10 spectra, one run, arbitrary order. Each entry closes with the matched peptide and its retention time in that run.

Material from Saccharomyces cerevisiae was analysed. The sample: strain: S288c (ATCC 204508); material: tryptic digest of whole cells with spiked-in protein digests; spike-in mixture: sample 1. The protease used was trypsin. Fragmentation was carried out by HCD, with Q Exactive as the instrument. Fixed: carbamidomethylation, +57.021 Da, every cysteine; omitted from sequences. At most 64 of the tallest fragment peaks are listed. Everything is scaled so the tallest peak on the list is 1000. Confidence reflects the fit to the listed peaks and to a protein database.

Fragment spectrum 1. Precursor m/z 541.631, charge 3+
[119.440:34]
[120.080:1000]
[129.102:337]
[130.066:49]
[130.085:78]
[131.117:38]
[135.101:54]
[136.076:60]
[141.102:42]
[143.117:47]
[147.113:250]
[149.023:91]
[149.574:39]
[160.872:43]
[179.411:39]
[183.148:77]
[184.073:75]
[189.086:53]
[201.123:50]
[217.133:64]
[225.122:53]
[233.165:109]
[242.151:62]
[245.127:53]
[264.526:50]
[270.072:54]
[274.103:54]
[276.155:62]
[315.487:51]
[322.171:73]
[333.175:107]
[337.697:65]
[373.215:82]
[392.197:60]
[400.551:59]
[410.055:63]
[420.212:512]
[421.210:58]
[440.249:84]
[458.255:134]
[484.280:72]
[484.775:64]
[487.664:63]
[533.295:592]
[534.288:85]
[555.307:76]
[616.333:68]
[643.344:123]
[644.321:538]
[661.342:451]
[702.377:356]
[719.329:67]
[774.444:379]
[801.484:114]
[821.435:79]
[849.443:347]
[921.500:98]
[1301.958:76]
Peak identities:
147.113	y1 +K
276.155	y2 +E
333.175	y3 +G
420.212	y4 +S
533.295	y5 +L
661.342	y6 +Q
774.444	y7 +L
921.500	y8 +F
458.255	b4
555.307	b5 +P
702.377	b6 +F
849.443	b7 +F
129.102	y1-18
130.085	y1-17
130.066	y2-17(2+)
643.344	y6-18
644.321	y6-17
322.171	y6-18(2+)
440.249	b4-18
189.086	a2
201.123	int(LS)
217.133	int(PF-28)
242.151	int(LQ)
245.127	int(PF)
274.103	int(SGE)
392.197	int(PFF)
120.080	immonium F
Candidates:
1. SEKLPFFLQLSGEK 99%
RT: 90.2 min

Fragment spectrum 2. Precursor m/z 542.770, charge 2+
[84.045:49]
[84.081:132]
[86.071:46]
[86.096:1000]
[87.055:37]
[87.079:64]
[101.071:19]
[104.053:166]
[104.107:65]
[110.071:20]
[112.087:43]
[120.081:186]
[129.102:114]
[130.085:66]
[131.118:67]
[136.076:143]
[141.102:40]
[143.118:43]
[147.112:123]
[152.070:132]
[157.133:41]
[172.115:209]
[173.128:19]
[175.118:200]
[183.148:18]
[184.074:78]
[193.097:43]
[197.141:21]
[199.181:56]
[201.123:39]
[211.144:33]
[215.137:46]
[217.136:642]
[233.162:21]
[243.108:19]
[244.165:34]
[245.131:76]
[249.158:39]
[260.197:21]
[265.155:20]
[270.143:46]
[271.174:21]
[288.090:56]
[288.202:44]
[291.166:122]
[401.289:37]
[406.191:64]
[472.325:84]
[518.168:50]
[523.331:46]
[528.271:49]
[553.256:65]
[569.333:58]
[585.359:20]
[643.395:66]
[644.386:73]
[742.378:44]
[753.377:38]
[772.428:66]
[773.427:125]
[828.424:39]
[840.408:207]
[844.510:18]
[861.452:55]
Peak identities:
147.112	y1 +K
291.166	y3 +SG
406.191	y4 +D
553.256	y5 +F
753.377	y7 +SL
840.408	y8 +S
245.131	b2 +MI
129.102	y1-18
130.085	y1-17
217.136	a2
173.128	int(IS-28)
201.123	int(IS)
84.081	immonium K-17
86.096	immonium L/I
104.053	immonium M
120.081	immonium F
Candidates:
1. MISSLFDSGK 99%
RT: 66.4 min

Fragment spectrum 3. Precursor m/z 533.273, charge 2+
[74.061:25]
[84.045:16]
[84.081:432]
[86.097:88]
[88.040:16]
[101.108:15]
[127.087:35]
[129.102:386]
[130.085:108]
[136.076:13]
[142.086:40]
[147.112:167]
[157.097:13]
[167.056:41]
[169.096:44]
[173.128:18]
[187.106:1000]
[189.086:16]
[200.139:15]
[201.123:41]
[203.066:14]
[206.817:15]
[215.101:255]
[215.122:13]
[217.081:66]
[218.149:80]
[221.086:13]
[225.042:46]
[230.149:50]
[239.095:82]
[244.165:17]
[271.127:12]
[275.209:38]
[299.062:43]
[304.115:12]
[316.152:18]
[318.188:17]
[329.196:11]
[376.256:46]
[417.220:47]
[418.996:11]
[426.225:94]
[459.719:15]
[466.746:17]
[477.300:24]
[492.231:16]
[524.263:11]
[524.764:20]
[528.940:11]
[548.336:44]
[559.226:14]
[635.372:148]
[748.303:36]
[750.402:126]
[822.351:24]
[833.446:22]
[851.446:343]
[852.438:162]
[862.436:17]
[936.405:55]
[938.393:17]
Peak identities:
147.112	y1 +K
275.209	y2 +K
376.256	y3 +T
477.300	y4 +T
548.336	y5 +A
635.372	y6 +S
318.188	y6(2+)
750.402	y7 +D
851.446	y8 +T
426.225	y8(2+)
215.101	b2 +DV
316.152	b3 +T
129.102	y1-18
130.085	y1-17
833.446	y8-18
417.220	y8-18(2+)
88.040	a1
187.106	a2
524.263	p-18(2+)
524.764	p-17(2+)
173.128	int(VT-28)
189.086	int(TD-28)
201.123	int(VT)
203.066	int(DS)
217.081	int(TD)
230.149	int(TK)
304.115	int(TDS)
74.061	immonium T
84.081	immonium K-17
101.108	immonium K
Candidates:
1. DVTDSATTKK 99%
RT: 13.4 min

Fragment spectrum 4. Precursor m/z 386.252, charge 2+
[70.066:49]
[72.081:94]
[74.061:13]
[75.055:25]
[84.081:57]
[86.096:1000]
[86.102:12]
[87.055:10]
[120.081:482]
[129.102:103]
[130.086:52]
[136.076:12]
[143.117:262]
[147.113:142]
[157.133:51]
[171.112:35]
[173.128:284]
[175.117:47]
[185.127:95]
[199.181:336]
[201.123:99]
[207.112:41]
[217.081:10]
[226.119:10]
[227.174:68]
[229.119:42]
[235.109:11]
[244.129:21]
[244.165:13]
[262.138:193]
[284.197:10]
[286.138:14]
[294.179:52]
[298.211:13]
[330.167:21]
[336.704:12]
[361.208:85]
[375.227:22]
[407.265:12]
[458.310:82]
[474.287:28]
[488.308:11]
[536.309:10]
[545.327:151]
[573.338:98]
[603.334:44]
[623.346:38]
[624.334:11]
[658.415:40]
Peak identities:
147.113	y1 +K
262.138	y2 +D
361.208	y3 +V
474.287	y4 +L
545.327	y5 +A
658.415	y6 +L
227.174	b2 +LL
298.211	b3 +A
129.102	y1-18
130.086	y1-17
244.129	y2-18
199.181	a2
157.133	int(LA-28)
185.127	int(LA)
284.197	int(ALV)
72.081	immonium V
84.081	immonium K-17
86.096	immonium L/I
Candidates:
1. LLALVDK 99%
RT: 57.3 min

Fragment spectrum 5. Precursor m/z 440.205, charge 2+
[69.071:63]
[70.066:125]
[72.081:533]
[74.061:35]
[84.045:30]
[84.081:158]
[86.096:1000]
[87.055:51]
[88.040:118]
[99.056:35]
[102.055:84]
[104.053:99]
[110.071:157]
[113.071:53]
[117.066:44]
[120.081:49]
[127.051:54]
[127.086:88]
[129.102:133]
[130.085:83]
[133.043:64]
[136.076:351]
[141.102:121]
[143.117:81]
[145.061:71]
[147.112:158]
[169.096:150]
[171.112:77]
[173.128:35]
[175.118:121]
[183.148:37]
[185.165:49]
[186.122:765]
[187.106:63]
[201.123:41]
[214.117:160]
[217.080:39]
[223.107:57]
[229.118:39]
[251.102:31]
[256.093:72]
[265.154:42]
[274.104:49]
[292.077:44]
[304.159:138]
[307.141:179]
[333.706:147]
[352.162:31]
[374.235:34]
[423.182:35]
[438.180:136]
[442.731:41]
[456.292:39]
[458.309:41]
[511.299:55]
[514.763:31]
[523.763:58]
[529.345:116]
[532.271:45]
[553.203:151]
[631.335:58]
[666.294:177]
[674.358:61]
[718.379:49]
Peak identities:
147.112	y1 +K
307.141	y2 +C
438.180	y3 +M
553.203	y4 +D
666.294	y5 +I
214.117	b2 +NV
129.102	y1-18
130.085	y1-17
87.055	a1
186.122	a2
201.123	int(ID-28)
229.118	int(ID)
292.077	int(MC)
72.081	immonium V
84.081	immonium K-17
86.096	immonium L/I
88.040	immonium D
104.053	immonium M
133.043	immonium C(cam)
Candidates:
1. NVIDMCK 99%
RT: 38.6 min

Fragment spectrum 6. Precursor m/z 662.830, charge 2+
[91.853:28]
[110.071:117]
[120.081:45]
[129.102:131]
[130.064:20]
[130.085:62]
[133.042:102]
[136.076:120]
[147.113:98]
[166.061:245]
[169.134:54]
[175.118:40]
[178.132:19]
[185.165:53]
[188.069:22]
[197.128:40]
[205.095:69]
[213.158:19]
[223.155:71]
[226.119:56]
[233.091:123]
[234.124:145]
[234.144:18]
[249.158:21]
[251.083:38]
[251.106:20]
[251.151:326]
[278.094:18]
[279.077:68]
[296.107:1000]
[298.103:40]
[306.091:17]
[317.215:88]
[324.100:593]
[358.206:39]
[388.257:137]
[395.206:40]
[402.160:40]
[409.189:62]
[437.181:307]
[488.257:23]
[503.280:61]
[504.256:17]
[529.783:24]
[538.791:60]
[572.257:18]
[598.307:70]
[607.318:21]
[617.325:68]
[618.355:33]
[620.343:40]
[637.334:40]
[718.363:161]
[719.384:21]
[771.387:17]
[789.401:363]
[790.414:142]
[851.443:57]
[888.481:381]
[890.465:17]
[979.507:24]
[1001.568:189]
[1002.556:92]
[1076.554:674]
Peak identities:
147.113	y1 +K
317.215	y3 +GL
388.257	y4 +A
503.280	y5 +D
617.325	y6 +N
718.363	y7 +T
789.401	y8 +A
395.206	y8(2+)
888.481	y9 +V
1001.568	y10 +I
324.100	b2 +CY
437.181	b3 +I
129.102	y1-18
130.085	y1-17
771.387	y8-18
306.091	b2-18
133.042	a1
296.107	a2
409.189	a3
185.165	int(IV-28)
213.158	int(IV)
402.160	int(ATND)
136.076	immonium Y
Candidates:
1. CYIVATNDAGLK 99%
RT: 55.7 min

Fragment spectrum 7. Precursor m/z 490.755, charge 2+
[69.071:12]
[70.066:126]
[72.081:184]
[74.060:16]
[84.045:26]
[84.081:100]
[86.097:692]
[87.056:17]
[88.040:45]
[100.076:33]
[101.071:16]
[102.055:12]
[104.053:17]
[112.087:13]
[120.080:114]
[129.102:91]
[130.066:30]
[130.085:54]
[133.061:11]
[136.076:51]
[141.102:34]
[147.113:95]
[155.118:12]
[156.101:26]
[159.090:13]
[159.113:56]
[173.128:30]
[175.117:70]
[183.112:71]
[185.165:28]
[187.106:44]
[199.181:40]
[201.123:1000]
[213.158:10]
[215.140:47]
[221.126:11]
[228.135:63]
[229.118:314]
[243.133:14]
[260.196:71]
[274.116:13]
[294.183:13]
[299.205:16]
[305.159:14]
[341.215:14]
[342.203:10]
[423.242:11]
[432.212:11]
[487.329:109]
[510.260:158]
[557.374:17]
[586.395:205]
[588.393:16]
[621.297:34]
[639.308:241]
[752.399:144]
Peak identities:
175.117	y1 +R
423.242	y3 +TF
510.260	y4 +S
639.308	y5 +E
752.399	y6 +I
229.118	b2 +DL
342.203	b3 +I
305.159	y2-17
621.297	y5-18
88.040	a1
201.123	a2
215.140	int(IE-28)
243.133	int(IE)
74.060	immonium T
84.045	immonium E-18
86.097	immonium L/I
102.055	immonium E
112.087	immonium R-17
120.080	immonium F
Candidates:
1. DLIESTFR 99%
RT: 65.4 min

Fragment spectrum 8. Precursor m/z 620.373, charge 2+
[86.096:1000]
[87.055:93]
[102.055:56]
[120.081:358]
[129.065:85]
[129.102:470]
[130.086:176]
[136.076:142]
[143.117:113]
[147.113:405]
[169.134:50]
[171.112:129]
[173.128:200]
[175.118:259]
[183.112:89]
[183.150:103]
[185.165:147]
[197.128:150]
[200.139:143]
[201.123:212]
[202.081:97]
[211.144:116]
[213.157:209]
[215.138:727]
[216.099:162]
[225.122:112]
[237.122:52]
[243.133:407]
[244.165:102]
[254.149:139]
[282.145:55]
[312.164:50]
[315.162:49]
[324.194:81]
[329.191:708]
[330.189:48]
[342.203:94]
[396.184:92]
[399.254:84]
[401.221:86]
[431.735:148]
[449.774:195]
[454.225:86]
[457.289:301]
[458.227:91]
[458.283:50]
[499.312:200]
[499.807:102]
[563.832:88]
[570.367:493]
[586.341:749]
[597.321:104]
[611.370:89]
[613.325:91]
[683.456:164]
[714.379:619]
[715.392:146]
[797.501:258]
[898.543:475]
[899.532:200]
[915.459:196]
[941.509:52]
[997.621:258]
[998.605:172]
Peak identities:
175.118	y1 +R
329.191	y3 +PG
457.289	y4 +K
570.367	y5 +L
683.456	y6 +I
797.501	y7 +N
399.254	y7(2+)
898.543	y8 +T
449.774	y8(2+)
997.621	y9 +V
499.312	y9(2+)
243.133	b2 +EI
342.203	b3 +V
312.164	y3-17
225.122	b2-18
324.194	b3-18
102.055	a1
215.138	a2
611.370	p-18(2+)
173.128	int(VT-28)
183.112	int(VT-18)
201.123	int(VT)
216.099	int(TN)
86.096	immonium L/I
87.055	immonium N
Candidates:
1. EIVTNILKPGR 99%
RT: 58.9 min

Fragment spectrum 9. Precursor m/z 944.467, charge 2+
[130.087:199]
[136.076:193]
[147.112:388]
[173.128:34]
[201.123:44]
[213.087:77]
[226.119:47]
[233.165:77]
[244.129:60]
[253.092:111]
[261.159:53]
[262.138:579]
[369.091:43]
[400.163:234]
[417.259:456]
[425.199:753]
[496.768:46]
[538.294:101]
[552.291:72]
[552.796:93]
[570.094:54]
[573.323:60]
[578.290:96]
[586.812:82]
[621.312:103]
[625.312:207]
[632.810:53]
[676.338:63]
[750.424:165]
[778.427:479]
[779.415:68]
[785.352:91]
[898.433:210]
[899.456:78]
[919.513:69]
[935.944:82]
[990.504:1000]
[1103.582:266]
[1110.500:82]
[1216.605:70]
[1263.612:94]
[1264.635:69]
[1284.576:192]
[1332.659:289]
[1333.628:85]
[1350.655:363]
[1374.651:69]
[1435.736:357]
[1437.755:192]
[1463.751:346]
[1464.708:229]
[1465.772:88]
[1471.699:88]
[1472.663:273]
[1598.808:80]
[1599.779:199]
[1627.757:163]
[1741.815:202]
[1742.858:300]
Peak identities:
147.112	y1 +K
262.138	y2 +D
425.199	y3 +Y
538.294	y4 +I
625.312	y5 +S
785.352	y6 +C
898.433	y7 +L
1110.500	y9 +PD
1374.651	y11 +TY
1471.699	y12 +P
1627.757	y13 +R
261.159	b2 +FL
417.259	b3 +R
778.427	b6 +PTY
990.504	b8 +PD
1103.582	b9 +L
552.291	b9(2+)
1263.612	b10 +C
1350.655	b11 +S
1463.751	b12 +I
1741.815	b14 +YD
130.087	y1-17
244.129	y2-18
1332.659	b11-18
1333.628	b11-17
233.165	a2
750.424	a6
1435.736	a12
935.944	p-17(2+)
173.128	int(SI-28)
201.123	int(SI)
213.087	int(PD)
136.076	immonium Y
552.796	b9(2+)+i
Candidates:
1. FLRPTYPDLCSIYDK 99%
RT: 78.1 min

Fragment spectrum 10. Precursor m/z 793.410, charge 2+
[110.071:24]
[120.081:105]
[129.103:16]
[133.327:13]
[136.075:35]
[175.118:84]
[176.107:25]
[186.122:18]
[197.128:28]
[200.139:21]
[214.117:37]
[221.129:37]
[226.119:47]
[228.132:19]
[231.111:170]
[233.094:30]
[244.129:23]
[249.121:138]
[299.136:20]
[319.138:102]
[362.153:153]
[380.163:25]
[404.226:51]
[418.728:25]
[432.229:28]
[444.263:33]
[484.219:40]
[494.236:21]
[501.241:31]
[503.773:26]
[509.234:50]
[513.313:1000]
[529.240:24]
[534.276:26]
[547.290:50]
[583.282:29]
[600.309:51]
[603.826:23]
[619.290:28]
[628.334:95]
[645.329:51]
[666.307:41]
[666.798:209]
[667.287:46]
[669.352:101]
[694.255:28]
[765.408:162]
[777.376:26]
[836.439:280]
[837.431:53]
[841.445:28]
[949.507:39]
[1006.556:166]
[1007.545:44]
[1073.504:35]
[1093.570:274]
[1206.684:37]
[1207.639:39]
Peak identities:
175.118	y1 +R
513.313	y4 +PIQ
628.334	y5 +D
765.408	y6 +H
836.439	y7 +A
418.728	y7(2+)
949.507	y8 +I
1006.556	y9 +G
503.773	y9(2+)
1093.570	y10 +S
547.290	y10(2+)
603.826	y11(2+) +L
669.352	y12(2+) +M
249.121	b2 +FT
380.163	b3 +M
1073.504	b10
231.111	b2-18
362.153	b3-18
619.290	b6-18
221.129	a2
233.094	int(TM)
110.071	immonium H
120.081	immonium F
Candidates:
1. FTMLSGIAHDPIQR 99%
RT: 73.2 min